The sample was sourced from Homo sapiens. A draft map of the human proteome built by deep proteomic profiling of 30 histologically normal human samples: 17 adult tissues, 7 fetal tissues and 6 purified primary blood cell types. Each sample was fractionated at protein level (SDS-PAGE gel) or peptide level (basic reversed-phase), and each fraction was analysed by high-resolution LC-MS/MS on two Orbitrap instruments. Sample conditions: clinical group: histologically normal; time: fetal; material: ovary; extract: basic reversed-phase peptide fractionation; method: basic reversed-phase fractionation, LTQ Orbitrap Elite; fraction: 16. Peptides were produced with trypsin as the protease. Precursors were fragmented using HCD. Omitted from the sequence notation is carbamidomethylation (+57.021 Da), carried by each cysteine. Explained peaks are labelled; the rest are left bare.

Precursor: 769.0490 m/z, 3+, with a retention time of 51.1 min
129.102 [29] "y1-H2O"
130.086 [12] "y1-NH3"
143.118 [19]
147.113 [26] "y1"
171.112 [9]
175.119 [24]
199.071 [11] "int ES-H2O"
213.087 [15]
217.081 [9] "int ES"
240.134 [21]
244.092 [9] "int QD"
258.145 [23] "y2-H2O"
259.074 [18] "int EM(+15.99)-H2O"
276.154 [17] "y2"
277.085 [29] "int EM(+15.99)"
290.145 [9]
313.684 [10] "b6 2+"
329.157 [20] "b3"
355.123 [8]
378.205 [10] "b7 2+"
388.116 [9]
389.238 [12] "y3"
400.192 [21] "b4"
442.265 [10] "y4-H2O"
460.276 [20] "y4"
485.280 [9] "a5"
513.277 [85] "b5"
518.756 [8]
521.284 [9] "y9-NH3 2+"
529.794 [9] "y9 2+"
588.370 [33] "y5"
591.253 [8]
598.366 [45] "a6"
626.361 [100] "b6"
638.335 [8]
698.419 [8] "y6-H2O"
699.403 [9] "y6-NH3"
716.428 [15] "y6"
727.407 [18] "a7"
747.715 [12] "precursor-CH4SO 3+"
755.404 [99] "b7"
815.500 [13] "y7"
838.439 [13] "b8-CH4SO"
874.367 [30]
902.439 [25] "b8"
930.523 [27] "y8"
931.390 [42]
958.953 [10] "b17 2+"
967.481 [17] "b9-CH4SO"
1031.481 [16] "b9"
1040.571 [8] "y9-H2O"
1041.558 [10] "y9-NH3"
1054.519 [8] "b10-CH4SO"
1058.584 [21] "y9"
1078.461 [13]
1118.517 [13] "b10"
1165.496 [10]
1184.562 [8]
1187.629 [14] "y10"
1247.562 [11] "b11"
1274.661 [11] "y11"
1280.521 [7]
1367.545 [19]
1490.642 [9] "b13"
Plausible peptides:
1) RGDALIEM(+15.99)ESEQDVQKALEK - 99%
Modifications: oxidation on M8 | Chemical formula: C95H161N27O37S | Calculated mass: 2304.1267 Da | Precursor error: -0.7 ppm | Bond coverage: 17 of 19 | Protein match: G-rich sequence factor 1 (GRSF1, Q12849) | Protein's organism: Homo sapiens | Residues whose order the peaks leave open: R1-D3